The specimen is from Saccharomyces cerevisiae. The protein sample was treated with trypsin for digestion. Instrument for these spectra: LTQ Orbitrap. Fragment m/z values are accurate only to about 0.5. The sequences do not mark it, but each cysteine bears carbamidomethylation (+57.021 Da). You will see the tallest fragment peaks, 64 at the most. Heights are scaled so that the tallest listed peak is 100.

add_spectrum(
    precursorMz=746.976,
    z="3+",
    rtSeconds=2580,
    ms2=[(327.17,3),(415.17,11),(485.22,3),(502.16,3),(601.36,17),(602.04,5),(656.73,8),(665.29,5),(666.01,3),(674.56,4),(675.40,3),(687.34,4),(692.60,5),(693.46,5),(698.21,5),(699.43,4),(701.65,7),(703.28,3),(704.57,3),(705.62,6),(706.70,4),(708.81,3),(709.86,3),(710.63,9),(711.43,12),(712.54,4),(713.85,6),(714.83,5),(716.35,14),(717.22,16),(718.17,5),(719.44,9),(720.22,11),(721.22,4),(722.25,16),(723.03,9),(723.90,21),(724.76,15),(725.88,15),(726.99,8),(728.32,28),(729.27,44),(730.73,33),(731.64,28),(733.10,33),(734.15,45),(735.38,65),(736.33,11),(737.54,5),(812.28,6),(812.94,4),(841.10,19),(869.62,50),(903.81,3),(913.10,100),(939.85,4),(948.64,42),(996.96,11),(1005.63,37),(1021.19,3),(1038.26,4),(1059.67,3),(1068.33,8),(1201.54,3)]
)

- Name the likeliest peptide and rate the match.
  NDNASGGYMQPDQSSNASMHK (confidence 0.99)

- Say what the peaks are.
  327.17 = b_3-17 | 415.17 = y_3 or b_4 | 601.36 = y_11^2 | 656.73 = y_12-17^2 or y_12-18^2 | 687.34 = y_6 | 730.73 = y_13^2 | 733.10 = b_14^2 | 812.28 = y_14^2 | 841.10 = y_15^2 | 869.62 = y_16^2 or b_17^2 | 913.10 = y_17^2 or b_18^2 | 948.64 = y_18^2 | 1005.63 = y_19^2 | 1201.54 = y_11